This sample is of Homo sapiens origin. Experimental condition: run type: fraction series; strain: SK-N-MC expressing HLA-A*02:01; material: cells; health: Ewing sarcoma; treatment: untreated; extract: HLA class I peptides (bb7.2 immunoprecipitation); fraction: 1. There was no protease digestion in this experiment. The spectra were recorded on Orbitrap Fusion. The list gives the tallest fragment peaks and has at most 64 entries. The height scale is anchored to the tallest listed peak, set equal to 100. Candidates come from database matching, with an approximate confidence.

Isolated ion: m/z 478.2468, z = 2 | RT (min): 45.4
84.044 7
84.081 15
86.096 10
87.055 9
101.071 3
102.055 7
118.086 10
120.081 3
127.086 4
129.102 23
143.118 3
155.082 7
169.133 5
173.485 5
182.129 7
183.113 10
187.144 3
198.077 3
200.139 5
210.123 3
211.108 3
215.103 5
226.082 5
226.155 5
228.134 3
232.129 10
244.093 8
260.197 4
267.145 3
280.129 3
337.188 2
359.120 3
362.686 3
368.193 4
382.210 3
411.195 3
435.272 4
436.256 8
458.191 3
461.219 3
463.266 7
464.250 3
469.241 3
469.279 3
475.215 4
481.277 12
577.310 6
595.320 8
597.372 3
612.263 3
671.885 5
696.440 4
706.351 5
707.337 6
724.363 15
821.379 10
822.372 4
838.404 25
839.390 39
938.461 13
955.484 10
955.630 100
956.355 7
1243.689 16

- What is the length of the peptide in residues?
  Residues: 9.

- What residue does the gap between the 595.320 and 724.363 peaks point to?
  Taking the difference yields 129.043, in agreement with glutamate (E), residue mass 129.043.

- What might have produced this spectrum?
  {"QVGPVNENV": "near certain"}

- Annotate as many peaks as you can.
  {"84.04": "E-H2O immonium", "87.06": "N immonium", "101.07": "a1", "102.06": "E immonium", "118.09": "y1", "200.14": "a2", "210.12": "b2-H2O", "211.11": "b2-NH3", "215.10": "y2-NH3", "228.13": "b2", "232.13": "y2", "267.15": "b3-H2O", "368.19": "internal-GPVN", "382.21": "b4", "458.19": "y4-NH3", "463.27": "b5-H2O", "464.25": "b5-NH3", "469.24": "precursor-H2O²⁺", "475.22": "y4", "481.28": "b5", "577.31": "b6-H2O", "595.32": "b6", "706.35": "b7-H2O", "707.34": "b7-NH3", "724.36": "b7", "821.38": "b8-NH3", "838.40": "b8", "955.48": "precursor"}

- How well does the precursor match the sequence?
  Referenced to the computed m/z of 478.2458, the error is +2.1 ppm.

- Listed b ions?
  b2, b4, b5, b6, b7 and b8.

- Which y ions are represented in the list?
  y1, y2 and y4.